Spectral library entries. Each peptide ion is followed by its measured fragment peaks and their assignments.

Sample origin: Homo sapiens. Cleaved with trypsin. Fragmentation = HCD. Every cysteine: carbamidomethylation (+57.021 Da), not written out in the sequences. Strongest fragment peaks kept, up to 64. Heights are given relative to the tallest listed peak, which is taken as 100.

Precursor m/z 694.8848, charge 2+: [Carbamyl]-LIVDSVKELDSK
120.080  29,
129.102  100 <a1>,
130.086  14 <y1-NH3>,
136.075  37,
147.113  25 <y1>,
157.097  55 <b1>,
157.133  34,
159.091  14,
160.011  7,
173.128  17,
175.119  54,
183.149  24,
185.128  19,
185.164  18 <IV-CO internal>,
187.071  7,
199.107  13,
199.180  26,
211.144  16,
213.087  7,
213.159  15 <IV internal>,
227.175  17,
234.145  54 <y2>,
242.186  13 <a2>,
256.092  8,
270.181  47 <b2>,
317.315  7,
355.326  7,
444.244  10 <y4-H2O>,
445.193  7 <ELDS internal>,
462.254  17 <y4>,
464.834  7,
484.274  11 <b4>,
495.170  8,
525.230  10,
560.295  13 <y10(2+)>,
566.304  16,
588.828  12,
591.296  18 <y5>,
605.332  7,
615.345  29,
630.318  25,
631.389  14,
658.335  12,
672.355  11,
683.883  14,
692.892  24,
719.393  37 <y6>,
756.166  8,
786.954  7,
787.380  13,
799.903  7,
844.442  13,
883.964  14,
892.482  7,
905.494  29 <y8>,
949.014  14,
992.501  12,
1020.514  52 <y9>,
1079.589  12,
1105.587  12,
1119.585  46 <y10>,
1155.622  13 <b10>,
1176.644  7,
1317.160  8
Posterior probability: 99%